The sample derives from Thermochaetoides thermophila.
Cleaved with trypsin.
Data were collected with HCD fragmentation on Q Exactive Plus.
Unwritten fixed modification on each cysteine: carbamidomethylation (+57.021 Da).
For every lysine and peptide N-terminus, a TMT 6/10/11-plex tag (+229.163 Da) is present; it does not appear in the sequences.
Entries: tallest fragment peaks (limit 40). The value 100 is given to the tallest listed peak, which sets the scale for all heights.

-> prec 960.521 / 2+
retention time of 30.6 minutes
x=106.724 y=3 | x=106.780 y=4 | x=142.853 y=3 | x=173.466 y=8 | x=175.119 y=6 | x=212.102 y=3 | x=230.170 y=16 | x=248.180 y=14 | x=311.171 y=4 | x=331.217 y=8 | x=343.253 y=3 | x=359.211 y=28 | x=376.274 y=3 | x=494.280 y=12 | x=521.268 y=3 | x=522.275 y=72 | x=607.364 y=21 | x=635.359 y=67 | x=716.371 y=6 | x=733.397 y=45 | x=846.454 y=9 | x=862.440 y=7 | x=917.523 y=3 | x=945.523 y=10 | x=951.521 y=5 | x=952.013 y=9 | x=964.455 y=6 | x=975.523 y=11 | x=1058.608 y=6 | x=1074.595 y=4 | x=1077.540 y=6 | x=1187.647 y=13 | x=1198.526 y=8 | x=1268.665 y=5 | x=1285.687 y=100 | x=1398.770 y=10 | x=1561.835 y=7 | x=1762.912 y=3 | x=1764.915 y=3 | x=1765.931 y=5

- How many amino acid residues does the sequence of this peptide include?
  Residues: 15.

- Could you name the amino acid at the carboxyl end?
  R (arginine).

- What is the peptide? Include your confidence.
  EYIPNVIEPSFGIGR
ID confidence: secure, 99%

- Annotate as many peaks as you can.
  m/z 1285.687: y12
m/z 522.275: b2
m/z 635.359: b3
m/z 733.397: y7
m/z 359.211: b1
m/z 607.364: a3
m/z 230.170: intact tag
m/z 1187.647: b8
m/z 494.280: a2
m/z 975.523: y9
m/z 945.523: b6
m/z 1398.770: y13
m/z 952.013: p-NH3(2+)
m/z 846.454: b5
m/z 331.217: a1
m/z 862.440: y8
m/z 1561.835: y14
m/z 1058.608: b7
m/z 716.371: y7-NH3
m/z 175.119: y1
m/z 1268.665: y12-NH3
m/z 951.521: p-H2O(2+)
m/z 311.171: int PNV
m/z 1074.595: y10
m/z 212.102: int PN
m/z 917.523: a6